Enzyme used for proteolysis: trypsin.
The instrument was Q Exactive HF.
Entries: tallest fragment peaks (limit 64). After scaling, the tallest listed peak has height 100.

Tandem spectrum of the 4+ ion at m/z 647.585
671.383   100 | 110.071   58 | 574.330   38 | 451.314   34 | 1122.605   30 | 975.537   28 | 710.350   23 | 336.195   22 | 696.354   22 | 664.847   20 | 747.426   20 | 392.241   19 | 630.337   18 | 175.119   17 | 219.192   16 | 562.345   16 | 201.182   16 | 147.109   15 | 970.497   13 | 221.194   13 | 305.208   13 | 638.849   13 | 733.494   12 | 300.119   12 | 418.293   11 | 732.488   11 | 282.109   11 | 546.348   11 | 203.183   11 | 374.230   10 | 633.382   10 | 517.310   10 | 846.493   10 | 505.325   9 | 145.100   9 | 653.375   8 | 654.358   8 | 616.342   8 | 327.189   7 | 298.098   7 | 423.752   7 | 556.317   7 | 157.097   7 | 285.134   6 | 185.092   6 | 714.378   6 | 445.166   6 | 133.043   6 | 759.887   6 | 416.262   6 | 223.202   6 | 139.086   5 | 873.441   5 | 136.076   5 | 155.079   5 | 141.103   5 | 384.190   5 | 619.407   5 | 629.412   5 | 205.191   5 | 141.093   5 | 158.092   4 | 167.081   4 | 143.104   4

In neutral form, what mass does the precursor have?
Subtract 1.00728 from the m/z and multiply the result by 4: 2586.311 Da.

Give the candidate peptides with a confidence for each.
(+304.21)-SIGANVEFHC(+57.02)VVPSDPGTQLR
Confidence: 0.99

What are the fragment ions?
671.383: y6; 110.071: immonium H; 574.330: y5; 1122.605: b8; 975.537: b7; 710.350: b10^2; 336.195: y6^2; 747.426: b5; 392.241: b1; 630.337: b9^2; 175.119: y1; 562.345: b3; 970.497: y9; 300.119: int(PSD); 282.109: int(PSD-H2O); 633.382: b4; 517.310: y4; 846.493: b6; 505.325: b2; 653.375: y6-H2O; 654.358: y6-NH3; 327.189: y6-H2O^2; 298.098: int(HC(+57.02)); 556.317: y5-H2O; 157.097: int(PS-CO); 285.134: int(FH); 185.092: int(PS); 445.166: int(FHC(+57.02)); 133.043: immonium C(cam); 759.887: b11^2; 416.262: y3; 873.441: y8; 384.190: int(PGTQ); 158.092: y1-NH3; 167.081: int(PS-H2O)